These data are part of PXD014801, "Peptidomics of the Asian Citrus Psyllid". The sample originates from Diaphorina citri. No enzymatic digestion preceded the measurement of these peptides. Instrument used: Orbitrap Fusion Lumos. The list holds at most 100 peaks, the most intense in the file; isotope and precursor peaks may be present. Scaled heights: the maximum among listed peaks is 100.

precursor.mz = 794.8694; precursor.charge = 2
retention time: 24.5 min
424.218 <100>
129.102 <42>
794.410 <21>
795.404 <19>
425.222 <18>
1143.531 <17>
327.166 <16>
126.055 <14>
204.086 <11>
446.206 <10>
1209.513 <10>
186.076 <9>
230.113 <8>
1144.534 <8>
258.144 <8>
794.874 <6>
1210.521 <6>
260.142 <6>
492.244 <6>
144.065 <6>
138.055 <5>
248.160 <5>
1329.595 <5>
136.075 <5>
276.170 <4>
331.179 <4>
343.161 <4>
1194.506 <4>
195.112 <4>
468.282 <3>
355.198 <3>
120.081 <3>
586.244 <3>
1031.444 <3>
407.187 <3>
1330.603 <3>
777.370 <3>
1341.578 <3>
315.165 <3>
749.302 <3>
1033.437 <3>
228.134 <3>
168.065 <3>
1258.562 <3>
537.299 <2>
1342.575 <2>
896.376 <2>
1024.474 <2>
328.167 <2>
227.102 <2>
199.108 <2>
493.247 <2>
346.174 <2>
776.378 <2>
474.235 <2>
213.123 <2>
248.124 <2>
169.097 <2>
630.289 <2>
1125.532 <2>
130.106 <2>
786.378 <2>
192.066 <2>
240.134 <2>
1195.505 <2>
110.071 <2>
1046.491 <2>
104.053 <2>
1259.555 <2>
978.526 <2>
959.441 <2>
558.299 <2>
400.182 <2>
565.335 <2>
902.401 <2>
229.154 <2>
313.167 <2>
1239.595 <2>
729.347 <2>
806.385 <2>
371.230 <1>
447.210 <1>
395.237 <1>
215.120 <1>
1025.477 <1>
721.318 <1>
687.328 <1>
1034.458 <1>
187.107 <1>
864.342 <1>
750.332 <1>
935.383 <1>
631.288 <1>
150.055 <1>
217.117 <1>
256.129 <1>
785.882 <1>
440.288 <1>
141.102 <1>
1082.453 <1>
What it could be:
  MKADPSGSQEYFKT, 99%
PTMs: none; Chemical formula: C69H105N17O24S; Calculated monoisotopic mass: 1587.7239 Da; Mass error: +0.2 ppm; Intensity explained: 19%; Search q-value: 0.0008; Species: Diaphorina citri; Measured neutral mass: 1587.724 Da
Marked peaks:
* 1143.531 = y10+
* 446.206 = b4+
* 1144.534 = y10+ isotope
* 260.142 = b2+
* 248.160 = y2+
* 1329.595 = y12+
* 136.075 = imm(Y)
* 331.179 = b3+
* 1194.506 = b11+
* 120.081 = imm(F)
* 1031.444 = b10+
* 1330.603 = y12+ isotope
* 1341.578 = b12+
* 1258.562 = y11+
* 1342.575 = b12+ isotope
* 630.289 = b6+
* 1195.505 = b11+ isotope
* 104.053 = imm(M)
* 1259.555 = y11+ isotope
* 959.441 = y8+
* 902.401 = b9+
* 313.167 = b3-H2O+
* 729.347 = y13++
* 447.210 = b4+ isotope
* 687.328 = y5+
* 631.288 = b6+ isotope